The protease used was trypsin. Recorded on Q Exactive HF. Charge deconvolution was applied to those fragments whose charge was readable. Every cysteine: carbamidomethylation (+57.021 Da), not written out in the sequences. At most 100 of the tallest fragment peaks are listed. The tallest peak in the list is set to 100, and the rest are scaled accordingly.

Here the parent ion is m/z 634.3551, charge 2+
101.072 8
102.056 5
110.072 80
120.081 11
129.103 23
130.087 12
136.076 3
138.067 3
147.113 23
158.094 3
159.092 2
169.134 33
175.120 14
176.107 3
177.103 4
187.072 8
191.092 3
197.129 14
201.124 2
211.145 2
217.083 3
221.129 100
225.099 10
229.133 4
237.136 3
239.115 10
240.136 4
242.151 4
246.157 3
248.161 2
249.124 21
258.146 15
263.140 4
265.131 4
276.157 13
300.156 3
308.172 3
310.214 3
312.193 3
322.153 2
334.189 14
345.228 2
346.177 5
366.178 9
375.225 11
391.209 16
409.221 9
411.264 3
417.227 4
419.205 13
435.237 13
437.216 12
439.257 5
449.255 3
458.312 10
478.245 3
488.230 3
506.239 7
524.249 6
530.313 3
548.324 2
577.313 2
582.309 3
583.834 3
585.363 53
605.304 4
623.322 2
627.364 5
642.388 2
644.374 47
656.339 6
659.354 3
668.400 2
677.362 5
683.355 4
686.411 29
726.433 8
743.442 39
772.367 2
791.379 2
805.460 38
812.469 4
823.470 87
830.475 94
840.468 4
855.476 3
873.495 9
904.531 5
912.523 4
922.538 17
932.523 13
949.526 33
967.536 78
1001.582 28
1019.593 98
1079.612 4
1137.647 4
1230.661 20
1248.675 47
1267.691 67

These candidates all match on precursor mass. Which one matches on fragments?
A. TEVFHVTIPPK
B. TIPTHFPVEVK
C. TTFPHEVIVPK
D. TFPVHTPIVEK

Candidate D.

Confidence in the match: 99%
Annotation:
a2 221.129
y9 1019.593
y7 823.470
imm H 110.072
y5 585.363
y7-H2O 805.460
int. PV-CO 169.134
y6 686.411
y9-H2O 1001.582
y1 147.113
y1-H2O 129.103
b2 249.124
y8 922.538
y2-H2O 258.146
int. PV 197.129
int. PVH 334.189
y2 276.157
int. PVHT 435.237
y1-NH3 130.087
imm F 120.081
y3 375.225
int. HT 239.115
int. PIVE 439.257
imm E 102.056
y8-H2O 904.531
b3 346.177
b6 683.355
y10++ 583.834
int. VH 237.136
b5 582.309
int. TPIV 411.264
int. TPI 312.193
int. HTPI 449.255
int. PIV 310.214
int. PI 211.145
y6-H2O 668.400